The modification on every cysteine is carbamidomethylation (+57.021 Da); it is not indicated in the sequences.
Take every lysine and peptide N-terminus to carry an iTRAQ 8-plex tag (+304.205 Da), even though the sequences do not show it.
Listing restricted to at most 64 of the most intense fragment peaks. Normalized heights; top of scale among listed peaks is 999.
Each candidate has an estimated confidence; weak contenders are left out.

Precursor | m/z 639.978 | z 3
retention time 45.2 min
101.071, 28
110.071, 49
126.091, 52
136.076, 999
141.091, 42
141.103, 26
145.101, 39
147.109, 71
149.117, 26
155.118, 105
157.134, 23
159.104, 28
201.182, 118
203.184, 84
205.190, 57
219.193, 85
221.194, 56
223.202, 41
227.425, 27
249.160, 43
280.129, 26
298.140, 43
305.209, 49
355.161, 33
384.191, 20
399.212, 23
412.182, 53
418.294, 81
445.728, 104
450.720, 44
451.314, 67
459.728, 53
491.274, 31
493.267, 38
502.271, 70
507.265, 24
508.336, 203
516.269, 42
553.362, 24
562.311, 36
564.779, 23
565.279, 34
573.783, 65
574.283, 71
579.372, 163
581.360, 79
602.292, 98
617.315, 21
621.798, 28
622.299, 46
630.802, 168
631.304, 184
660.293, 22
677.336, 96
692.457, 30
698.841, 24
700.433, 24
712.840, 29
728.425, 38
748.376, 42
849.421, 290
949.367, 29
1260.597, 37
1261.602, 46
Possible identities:
- LYFLQCETCHSR | 0.99
Mods: only the fixed ones
Formula: C76[13C]7H128N23[15N]O24S2
Share of listed intensity explained: 30%
Bond coverage: 7 of 11
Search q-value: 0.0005
Precursor neutral mass: 1916.912 Da
Residues the ladder does not order: L4-Q5, C6-E7, H10-R12
Labelled peaks: immonium Y 136.076 | b1+ 418.294 | b2+ 581.360 | immonium H 110.071 | b3+ 728.425 | y7+ 949.367 | immonium Q 101.071 | y4++ 280.129 | a3+ 700.433 | a2+ 553.362 | y3+ 399.212 | y5+ 660.293

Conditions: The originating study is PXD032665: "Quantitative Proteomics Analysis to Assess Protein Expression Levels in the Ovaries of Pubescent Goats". The biological source of the sample is Capra hircus. Experimental condition: strain: Anhui white goat; material: ovary; itraq mix: prepubertal and pubertal ovaries. Protease: trypsin. For these measurements the instrument was Q Exactive HF.